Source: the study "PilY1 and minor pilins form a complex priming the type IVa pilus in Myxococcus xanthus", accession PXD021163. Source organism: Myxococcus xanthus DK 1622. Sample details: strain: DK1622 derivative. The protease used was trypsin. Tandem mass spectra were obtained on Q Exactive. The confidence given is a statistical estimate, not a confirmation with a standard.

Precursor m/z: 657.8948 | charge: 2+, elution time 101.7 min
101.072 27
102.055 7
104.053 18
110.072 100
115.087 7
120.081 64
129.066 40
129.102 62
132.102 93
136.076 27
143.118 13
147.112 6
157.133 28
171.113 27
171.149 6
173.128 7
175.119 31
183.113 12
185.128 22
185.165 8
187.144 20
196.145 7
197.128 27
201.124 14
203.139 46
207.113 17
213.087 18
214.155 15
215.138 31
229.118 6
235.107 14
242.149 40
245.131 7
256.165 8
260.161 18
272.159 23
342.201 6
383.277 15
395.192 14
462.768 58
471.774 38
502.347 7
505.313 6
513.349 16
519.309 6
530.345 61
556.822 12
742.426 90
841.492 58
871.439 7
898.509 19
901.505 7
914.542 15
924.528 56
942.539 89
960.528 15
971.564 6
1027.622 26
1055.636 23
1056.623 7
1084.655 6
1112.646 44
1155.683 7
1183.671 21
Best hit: RLLFPDVTLGAI
Est. probability: 0.99
Mods: none
Molecular formula: C62H103N15O16
Precursor error: +3.3 ppm
Explained intensity: 67%
Cleavages seen: 8 of 11
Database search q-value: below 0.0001
Protein match: Biopolymer transporter ExbD (MXAN_3004, Q1D810)
Residues: 162-173
Observed mass: 1313.775 Da
Order not shown by the fragments: R1-L3, P5-D6
Identified fragments: 132.10 (y1), 742.43 (b6), 942.54 (b8), 120.08 (immonium F), 530.35 (b4), 841.49 (b7), 462.77 (b8-H2O^2), 924.53 (b8-H2O), 203.14 (y2), 1112.65 (b10), 242.15 (y3-H2O), 129.07 (int GA), 471.77 (b8^2), 215.14 (int TL), 171.11 (int LG), 197.13 (int TL-H2O), 101.07 (int GA-CO), 272.16 (int TLG), 185.13 (y2-H2O), 187.14 (int TL-CO), 260.16 (y3), 213.09 (int PD), 914.54 (a8), 383.28 (b3), 201.12 (int VT), 143.12 (int LG-CO), 556.82 (b10^2), 183.11 (int VT-H2O), 245.13 (int FP), 173.13 (int VT-CO), 502.35 (a4), 519.31 (b9-H2O^2), 1084.66 (a10)